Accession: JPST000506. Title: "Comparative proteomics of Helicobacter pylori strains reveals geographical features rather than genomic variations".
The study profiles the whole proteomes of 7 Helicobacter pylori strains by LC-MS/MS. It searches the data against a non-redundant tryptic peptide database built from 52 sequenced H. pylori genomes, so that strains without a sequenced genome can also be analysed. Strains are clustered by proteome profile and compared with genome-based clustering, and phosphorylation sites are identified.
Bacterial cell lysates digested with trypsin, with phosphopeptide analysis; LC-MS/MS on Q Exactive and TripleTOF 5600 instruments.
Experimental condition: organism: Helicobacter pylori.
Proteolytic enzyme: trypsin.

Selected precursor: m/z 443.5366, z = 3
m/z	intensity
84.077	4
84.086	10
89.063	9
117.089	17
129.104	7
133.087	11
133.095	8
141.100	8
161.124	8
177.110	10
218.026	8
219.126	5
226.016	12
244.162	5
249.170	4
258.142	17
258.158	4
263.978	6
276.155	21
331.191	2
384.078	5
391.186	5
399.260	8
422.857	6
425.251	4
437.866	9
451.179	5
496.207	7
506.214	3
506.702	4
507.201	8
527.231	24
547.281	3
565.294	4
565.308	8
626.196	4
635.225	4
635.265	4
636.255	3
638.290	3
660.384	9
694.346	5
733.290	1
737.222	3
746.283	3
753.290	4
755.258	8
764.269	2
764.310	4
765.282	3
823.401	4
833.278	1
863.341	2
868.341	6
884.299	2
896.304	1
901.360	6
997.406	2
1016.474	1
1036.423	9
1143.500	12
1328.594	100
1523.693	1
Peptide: (cam)-KIEHEEDDEK
How sure: moderate
Annotation: 276.155 (y2); 391.186 (y3); 506.214 (y4); 635.265 (y5); 764.310 (y6); 901.360 (y7); 451.179 (y7++); 1143.500 (y9); 565.308 (b4); 694.346 (b5); 823.401 (b6); 527.231 (b8++); 129.104 (y1-H2O); 258.142 (y2-H2O); 746.283 (y6-H2O); 506.702 (y8-H2O++); 507.201 (y8-NH3++); 141.100 (b2-H2O++); 1036.423 (b8-NH3); 437.866 (parent-NH3+++)